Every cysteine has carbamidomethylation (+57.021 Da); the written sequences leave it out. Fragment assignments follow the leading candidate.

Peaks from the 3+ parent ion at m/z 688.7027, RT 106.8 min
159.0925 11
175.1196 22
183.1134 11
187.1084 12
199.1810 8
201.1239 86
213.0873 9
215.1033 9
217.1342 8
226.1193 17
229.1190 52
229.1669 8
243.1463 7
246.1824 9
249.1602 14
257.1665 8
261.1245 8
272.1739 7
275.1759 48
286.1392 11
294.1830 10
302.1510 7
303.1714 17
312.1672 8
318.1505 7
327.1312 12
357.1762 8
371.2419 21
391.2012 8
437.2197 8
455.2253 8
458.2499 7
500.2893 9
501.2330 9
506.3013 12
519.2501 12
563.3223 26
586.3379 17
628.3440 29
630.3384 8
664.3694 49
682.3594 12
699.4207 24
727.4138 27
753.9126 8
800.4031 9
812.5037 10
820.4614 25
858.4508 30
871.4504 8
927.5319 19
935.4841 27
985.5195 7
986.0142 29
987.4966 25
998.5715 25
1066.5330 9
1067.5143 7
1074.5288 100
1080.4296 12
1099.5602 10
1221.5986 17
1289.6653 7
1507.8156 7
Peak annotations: 246.1824 = y_2; 506.3013 = y_4; 563.3223 = y_5; 586.3379 = b_5; 664.3694 = y_6; 699.4207 = b_6; 812.5037 = b_7; 820.4614 = y_8; 927.5319 = b_8; 935.4841 = y_9; 998.5715 = b_9; 1066.5330 = y_10
Rank 1: KPFNVLIDAMN[+0.9840]GVTGPYVK (prob. 0.99)
Chemical formula: C95H150N22O27S | Precursor error: +4.9 ppm | Cleavages seen: 11 of 18 | Measured neutral mass: 2063.086 Da | Order not fixed by the main ion series: K1-V5, G12-V13, P16-Y17, V18-K19

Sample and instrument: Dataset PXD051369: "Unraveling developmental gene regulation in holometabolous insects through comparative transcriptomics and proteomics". The sample was obtained from Bombyx mori. Experimental condition: material: whole animal; time: pupa, day 3 post-pupation; stage: pupa. Proteolysis was carried out with trypsin. Run on Orbitrap Exploris 480, fragmented with HCD.